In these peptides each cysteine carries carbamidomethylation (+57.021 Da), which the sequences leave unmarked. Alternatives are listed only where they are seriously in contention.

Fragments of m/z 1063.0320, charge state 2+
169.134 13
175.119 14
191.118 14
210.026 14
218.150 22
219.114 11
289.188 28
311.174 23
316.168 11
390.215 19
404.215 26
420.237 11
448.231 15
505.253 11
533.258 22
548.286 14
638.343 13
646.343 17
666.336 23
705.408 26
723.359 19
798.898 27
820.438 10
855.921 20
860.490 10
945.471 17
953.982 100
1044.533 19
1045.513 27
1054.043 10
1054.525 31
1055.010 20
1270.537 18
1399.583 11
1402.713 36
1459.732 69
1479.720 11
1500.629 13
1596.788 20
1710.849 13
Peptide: AFPVNHGPTSQETLLEDAAK (99%)
PTMs: none
Chemical formula: C93H145N25O32
Precursor error: +0.3 ppm
Backbone bonds with an ion: 11 of 19
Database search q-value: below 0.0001
Protein: Ubiquitin carboxyl-terminal hydrolase (101746072, E5EVW1)
Protein positions: 187-206
Neutral mass: 2124.049 Da
Residues the ladder does not order: A1-F2, P8-L14, A19-K20
Fragment annotation: 191.118 a2, 218.150 y2, 219.114 b2, 289.188 y3, 311.174 internal PVN, 316.168 b3, 404.215 y4, 448.231 internal PVNH, 505.253 internal PVNHG, 533.258 y5, 638.343 a6, 646.343 y6, 666.336 b6, 723.359 b7, 798.898 y15^2+, 855.921 y16^2+, 953.982 y18^2+, 1054.525 parent-NH3^2+, 1402.713 y13, 1459.732 y14, 1479.720 b14, 1596.788 y15, 1710.849 y16

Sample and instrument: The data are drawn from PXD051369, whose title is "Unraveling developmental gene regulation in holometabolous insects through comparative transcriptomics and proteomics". The sample originates from Bombyx mori. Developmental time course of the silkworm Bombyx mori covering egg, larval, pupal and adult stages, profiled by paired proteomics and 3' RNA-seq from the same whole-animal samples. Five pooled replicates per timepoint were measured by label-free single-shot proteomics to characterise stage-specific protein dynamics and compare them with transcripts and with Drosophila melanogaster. Recorded for this sample: material: whole animal; time: pupa, day 3 post-pupation; stage: pupa. enzyme=trypsin. Note that the data were acquired on Orbitrap Exploris 480 with HCD fragmentation.